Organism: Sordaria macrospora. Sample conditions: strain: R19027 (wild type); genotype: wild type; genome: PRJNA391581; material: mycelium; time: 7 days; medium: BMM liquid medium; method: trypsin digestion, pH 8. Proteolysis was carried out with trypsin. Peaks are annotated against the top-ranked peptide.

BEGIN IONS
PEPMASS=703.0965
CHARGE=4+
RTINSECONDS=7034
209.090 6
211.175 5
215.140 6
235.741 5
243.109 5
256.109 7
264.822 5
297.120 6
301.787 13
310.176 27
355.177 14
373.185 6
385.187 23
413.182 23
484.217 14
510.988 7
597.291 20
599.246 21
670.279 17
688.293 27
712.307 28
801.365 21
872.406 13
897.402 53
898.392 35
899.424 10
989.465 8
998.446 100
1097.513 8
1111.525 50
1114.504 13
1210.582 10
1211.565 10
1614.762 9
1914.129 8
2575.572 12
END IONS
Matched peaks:
310.176 y2
597.291 y5
712.307 y6
897.402 y8
998.446 y9
1111.525 y10
1210.582 y11
688.293 b7
801.365 b8
872.406 b9
1114.504 b11
209.090 b2-H2O
413.182 b4-H2O
484.217 b5-H2O
599.246 b6-H2O
670.279 b7-H2O
215.140 int(IT)
243.109 int(NQ)
355.177 int(VWS-H2O)
373.185 int(VWS)
Best hit: EPGFADAIANQLVWSVITGQDSAEYK, probability 0.90
Molecular formula: C126H189N31O42
Theoretical neutral mass: 2808.3606 Da
Error: -1.3 ppm
Backbone bonds with an ion: 11 of 25
Organism: Sordaria macrospora
Neutral mass: 2808.357 Da